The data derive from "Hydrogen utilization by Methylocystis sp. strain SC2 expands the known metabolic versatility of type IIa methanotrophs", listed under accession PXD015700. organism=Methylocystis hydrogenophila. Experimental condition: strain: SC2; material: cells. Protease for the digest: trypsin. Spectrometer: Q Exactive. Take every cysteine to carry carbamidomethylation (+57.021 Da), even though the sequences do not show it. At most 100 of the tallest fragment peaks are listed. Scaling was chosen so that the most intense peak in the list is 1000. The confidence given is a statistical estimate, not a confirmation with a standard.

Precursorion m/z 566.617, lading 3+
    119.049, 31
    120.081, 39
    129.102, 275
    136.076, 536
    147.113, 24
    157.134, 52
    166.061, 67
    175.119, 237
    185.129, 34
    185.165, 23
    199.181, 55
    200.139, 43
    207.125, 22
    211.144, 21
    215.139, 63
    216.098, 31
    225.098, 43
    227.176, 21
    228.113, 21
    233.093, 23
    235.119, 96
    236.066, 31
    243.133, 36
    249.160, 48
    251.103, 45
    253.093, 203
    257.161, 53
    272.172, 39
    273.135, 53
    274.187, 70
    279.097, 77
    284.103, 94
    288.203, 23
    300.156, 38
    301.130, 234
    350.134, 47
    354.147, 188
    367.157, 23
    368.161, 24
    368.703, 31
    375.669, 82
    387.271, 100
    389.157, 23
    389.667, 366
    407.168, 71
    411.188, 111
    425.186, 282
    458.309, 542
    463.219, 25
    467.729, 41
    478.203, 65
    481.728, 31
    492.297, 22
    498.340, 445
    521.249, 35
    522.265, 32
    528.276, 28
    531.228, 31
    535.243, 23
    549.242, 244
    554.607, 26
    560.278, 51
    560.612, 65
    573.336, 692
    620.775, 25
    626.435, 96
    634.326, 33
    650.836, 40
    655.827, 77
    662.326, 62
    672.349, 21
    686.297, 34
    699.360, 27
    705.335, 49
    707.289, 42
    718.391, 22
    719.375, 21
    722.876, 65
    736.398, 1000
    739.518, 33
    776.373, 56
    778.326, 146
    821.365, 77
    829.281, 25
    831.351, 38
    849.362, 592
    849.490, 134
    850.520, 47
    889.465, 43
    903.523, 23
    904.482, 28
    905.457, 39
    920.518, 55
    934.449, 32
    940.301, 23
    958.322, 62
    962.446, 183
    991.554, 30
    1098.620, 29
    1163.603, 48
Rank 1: YHPHGDAAIYDALVR
Reliability: 0.99
Other contenders: none
PTMs: none
Molecular formula: C77H112N22O22
Bonds covered: 12 of 14
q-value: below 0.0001
Observed mass: 1696.829 Da
Fragment matches: imm. Y at 136.076, int AI-CO at 157.134, y1 at 175.119, int AI at 185.129, int HP-CO at 207.125, int HP at 235.119, int YD-CO at 251.103, y2-NH3 at 257.161, a2 at 273.135, y2 at 274.187, int YD at 279.097, int DAL at 300.156, b2 at 301.130, int YDA at 350.134, b6^2 at 354.147, y6^2 at 368.703, y3 at 387.271, b7^2 at 389.667, int PHGD at 407.168, b8^2 at 425.186, y4 at 458.309, int AIYD at 463.219, int PHGDA at 478.203, b9^2 at 481.728, b4 at 535.243, int PHGDAA at 549.242, precursor-H2O^3 at 560.612, y5 at 573.336, b11^2 at 620.775, y12^2 at 650.836, y13^2 at 699.360, b6 at 707.289, y6-H2O at 718.391, y6-NH3 at 719.375, y6 at 736.398, b7 at 778.326, a8 at 821.365, b8-H2O at 831.351, b8 at 849.362, y7 at 849.490, y8 at 920.518, a9 at 934.449, b9 at 962.446, y9 at 991.554, y11 at 1163.603